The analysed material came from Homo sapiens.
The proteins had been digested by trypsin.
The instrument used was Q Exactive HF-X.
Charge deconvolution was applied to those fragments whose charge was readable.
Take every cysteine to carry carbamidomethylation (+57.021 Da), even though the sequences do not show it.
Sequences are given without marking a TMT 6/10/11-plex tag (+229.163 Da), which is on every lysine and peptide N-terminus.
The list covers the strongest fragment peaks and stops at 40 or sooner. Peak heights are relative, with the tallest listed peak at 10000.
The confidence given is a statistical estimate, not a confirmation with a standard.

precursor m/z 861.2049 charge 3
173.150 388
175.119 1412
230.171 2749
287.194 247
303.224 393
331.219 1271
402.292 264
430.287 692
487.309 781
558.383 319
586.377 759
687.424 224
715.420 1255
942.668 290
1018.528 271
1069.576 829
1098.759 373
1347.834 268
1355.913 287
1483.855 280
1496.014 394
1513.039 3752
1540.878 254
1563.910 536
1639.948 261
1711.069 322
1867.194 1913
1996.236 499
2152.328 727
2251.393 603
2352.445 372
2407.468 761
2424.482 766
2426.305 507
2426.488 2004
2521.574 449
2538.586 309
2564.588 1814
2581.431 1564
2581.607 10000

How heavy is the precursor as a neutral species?
2580.593 Da, from (m/z − 1.00728) × 3.

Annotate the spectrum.
175.119 y1 | 230.171 cleaved tag | 303.224 a1 | 331.219 b1 | 402.292 a2 | 430.287 b2 | 487.309 b3 | 558.383 a4 | 586.377 b4 | 687.424 a5 | 715.420 b5 | 942.668 y6 | 1069.576 b9 | 1098.759 y8 | 1483.855 b11 | 1496.014 y10-17 | 1513.039 y10 | 1540.878 b12 | 1639.948 b13 | 1867.194 y14 | 1996.236 y15 | 2152.328 y17 | 2251.393 y18 | 2581.607 parent

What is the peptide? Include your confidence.
1. TVGVEPAADGKGVVVVIKR (0.99)

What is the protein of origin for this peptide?
Large ribosomal subunit protein eL28 (RPL28, P46779), residues 48 to 66.